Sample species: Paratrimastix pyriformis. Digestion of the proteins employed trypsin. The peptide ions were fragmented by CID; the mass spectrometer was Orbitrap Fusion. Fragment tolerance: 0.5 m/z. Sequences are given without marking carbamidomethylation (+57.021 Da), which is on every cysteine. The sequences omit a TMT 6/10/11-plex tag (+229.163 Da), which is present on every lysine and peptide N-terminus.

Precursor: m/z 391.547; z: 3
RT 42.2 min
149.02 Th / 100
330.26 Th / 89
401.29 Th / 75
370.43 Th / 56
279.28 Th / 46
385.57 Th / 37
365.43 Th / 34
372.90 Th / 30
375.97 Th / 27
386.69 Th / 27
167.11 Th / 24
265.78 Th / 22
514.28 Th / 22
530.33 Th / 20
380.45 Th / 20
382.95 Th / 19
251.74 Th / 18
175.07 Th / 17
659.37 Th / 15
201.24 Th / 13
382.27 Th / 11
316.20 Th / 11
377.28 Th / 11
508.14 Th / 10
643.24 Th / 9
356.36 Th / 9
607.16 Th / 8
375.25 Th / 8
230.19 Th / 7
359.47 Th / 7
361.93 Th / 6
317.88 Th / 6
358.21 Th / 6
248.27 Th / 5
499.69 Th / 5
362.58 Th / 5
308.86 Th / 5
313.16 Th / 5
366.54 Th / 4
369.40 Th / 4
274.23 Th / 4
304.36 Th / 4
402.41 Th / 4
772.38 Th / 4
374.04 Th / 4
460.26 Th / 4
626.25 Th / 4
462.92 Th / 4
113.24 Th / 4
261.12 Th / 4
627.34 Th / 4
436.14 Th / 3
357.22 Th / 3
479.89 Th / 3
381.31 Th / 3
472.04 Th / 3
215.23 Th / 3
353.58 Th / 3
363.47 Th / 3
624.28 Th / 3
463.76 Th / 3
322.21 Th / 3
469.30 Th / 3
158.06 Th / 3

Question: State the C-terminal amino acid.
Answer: Arginine, i.e. R.

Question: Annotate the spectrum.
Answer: 330.26 [b3(2+)]; 401.29 [y3]; 385.57 [precursor-18(3+)]; 265.78 [b2(2+)]; 514.28 [y4]; 530.33 [b2]; 175.07 [y1]; 659.37 [b3]; 201.24 [y3(2+)]; 643.24 [y5]; 402.41 [y3 iso1]; 772.38 [b4]; 322.21 [y5(2+)]; 158.06 [y1-17]

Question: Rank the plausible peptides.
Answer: YHELPER
Certainty: 0.98

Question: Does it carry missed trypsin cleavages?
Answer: There are none.

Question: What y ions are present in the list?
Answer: y1, y3, y4 and y5.